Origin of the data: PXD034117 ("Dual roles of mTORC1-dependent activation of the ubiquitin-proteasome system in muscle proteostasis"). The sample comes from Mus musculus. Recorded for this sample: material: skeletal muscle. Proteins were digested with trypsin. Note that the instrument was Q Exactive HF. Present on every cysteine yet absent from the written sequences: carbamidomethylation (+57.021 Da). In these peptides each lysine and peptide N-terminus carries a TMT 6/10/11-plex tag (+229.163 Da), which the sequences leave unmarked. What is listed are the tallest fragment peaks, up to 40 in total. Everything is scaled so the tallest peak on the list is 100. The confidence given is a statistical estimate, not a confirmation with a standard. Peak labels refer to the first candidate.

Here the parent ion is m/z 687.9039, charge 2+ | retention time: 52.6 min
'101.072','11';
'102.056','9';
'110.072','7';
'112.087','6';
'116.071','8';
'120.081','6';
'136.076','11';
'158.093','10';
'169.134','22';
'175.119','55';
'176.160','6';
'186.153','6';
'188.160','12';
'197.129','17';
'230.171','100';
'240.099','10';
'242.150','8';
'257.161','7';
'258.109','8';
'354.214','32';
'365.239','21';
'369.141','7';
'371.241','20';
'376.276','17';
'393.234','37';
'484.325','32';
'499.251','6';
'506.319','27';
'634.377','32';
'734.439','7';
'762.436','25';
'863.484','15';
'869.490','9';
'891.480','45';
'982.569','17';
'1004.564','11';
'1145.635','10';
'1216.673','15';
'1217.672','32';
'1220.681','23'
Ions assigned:
ion	m/z
y1	175.119
y3	371.241
y4	484.325
y7	869.490
y8	982.569
b1	393.234
b2	506.319
b3	634.377
b4	762.436
b5	891.480
b6	1004.564
y1-NH3	158.093
y2-NH3	257.161
y3-NH3	354.214
a1	365.239
a4	734.439
a5	863.484
internal PV-CO	169.134
internal PV	197.129
internal QE-H2O	240.099
internal LQ	242.150
internal QE	258.109
internal LQQE	499.251
imm(Q)	101.072
imm(E)	102.056
imm(R-NH3)	112.087
imm(Y)	136.076
intact tag	230.171
Call: YLQQELPVR (99%)
Monoisotopic mass: 1373.7870 Da
Intensity explained: 80%
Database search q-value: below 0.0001
Protein match: Branched-chain alpha-ketoacid dehydrogenase kinase (Bckdk, O55028)
Residues: 93-101
Observed mass: 1373.793 Da
Order not shown by the fragments: P7-V8